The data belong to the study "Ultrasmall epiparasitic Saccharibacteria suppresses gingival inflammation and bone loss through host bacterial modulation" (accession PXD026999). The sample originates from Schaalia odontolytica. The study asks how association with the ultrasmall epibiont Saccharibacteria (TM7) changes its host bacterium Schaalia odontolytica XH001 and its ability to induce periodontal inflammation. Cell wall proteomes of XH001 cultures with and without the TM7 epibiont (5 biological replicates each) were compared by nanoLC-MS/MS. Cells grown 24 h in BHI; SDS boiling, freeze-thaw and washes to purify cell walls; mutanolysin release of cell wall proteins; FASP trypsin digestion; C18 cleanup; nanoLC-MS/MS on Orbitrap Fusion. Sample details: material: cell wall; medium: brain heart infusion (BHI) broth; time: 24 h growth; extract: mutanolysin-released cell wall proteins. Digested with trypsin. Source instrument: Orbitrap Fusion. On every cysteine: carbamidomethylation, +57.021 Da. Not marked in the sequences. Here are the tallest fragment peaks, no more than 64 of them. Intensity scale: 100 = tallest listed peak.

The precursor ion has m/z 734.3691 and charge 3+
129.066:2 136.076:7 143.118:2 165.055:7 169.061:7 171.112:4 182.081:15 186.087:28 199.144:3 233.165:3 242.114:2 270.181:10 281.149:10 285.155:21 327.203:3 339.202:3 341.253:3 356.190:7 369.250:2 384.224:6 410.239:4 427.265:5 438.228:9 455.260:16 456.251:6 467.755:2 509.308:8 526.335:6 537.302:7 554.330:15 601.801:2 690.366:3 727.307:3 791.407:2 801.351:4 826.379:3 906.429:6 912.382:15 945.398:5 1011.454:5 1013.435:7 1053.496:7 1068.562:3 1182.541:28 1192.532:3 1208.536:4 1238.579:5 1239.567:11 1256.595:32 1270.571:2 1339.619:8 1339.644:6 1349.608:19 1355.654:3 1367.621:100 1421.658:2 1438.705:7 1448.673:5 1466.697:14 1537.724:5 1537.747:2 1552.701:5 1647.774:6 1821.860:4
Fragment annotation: 186.087 -> b2 | 285.155 -> b3 | 455.260 -> b5 | 554.330 -> b6 | 182.081 -> y1 | 281.149 -> y2 | 270.181 -> int. VVA | 136.076 -> immonium Y | 169.061 -> b2-17 | 537.302 -> b6-17 | 526.335 -> a6 | 1647.774 -> y15 | 384.224 -> b4 | 427.265 -> a5 | 1192.532 -> y10 | 327.203 -> int. QVV | 727.307 -> int. PHTDFE | 369.250 -> int. VVAV | 242.114 -> int. PGS
Best hit: GQVVAVPGSITPHTDFEGQVY
Reliability: probable
Chemical formula: C99H149N25O32
Calculated mass: 2200.0800 Da
Error: +2.5 ppm
Share of listed intensity explained: 31%
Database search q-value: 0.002
From protein: Elongation factor Tu (tuf, A0A0V8RY98)
Observed mass: 2200.085 Da
Order not fixed by the main ion series: G1-Q2, P7-T11, P12-Q19